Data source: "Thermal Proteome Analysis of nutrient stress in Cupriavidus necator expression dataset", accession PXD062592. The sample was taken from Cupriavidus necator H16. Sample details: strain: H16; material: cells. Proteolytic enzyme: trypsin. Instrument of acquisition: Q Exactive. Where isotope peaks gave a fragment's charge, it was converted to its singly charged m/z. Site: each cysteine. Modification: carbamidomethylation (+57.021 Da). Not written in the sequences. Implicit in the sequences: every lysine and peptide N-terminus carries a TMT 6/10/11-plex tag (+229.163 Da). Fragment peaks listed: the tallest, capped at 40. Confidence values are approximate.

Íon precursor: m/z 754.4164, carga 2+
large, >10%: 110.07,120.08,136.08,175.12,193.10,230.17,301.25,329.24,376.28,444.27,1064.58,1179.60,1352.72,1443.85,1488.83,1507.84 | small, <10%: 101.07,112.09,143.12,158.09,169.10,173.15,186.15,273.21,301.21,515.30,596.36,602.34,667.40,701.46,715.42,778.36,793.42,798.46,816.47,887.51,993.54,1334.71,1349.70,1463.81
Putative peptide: VDASLTAPTTFR, probability 99%
Modified residues: only the fixed ones; Theoretical neutral mass: 1506.8245 Da; Cleavages seen: 8 of 11; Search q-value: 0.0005
Explained peaks:
112.09  R-NH3 immonium
120.08  F immonium
158.09  y(1)-NH3
175.12  y(1)
230.17  whole tag
301.25  a(1)
329.24  b(1)
444.27  b(2)
515.30  b(3)
602.34  b(4)
715.42  b(5)
793.42  y(7)
798.46  b(6)-H2O
816.47  b(6)
887.51  b(7)
993.54  y(9)
1064.58  y(10)
1179.60  y(11)
1507.84  p